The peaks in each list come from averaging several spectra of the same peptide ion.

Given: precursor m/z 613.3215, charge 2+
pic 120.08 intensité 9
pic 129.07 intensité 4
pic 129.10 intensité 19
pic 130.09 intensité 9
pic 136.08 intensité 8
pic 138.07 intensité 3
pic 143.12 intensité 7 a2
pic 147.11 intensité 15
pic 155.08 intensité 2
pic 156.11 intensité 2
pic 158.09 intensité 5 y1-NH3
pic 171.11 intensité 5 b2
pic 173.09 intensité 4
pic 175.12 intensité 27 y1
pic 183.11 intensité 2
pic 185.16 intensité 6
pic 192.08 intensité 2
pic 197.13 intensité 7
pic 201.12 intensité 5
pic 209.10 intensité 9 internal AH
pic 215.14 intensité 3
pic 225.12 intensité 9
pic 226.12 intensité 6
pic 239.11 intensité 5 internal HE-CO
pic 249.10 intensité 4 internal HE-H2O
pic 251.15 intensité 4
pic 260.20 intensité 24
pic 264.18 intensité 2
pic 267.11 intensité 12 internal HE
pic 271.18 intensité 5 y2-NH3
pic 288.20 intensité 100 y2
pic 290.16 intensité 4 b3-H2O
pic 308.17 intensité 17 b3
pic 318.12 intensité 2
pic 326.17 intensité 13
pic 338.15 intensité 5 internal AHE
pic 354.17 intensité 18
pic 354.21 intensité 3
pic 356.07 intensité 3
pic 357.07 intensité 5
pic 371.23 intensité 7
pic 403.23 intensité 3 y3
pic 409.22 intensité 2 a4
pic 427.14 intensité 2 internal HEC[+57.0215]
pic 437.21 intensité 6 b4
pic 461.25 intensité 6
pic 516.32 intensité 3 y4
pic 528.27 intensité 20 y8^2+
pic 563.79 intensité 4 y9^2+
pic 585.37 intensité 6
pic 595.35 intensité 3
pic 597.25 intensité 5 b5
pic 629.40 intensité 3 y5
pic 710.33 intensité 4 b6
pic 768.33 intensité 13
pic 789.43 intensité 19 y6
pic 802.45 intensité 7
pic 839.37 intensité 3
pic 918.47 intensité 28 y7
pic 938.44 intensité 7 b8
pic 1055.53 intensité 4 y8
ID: VAHEC[+57.0215]ILDIR (0.99)
Elemental formula: C52H88N16O16S | Calculated mass: 1224.6285 Da | Share of listed intensity explained: 57% | Protein: Glycine dehydrogenase (decarboxylating) (gcvP, P33195) | Taxon: Escherichia coli | Order taken from the database: none

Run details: Species: Escherichia coli. Fragmented by HCD.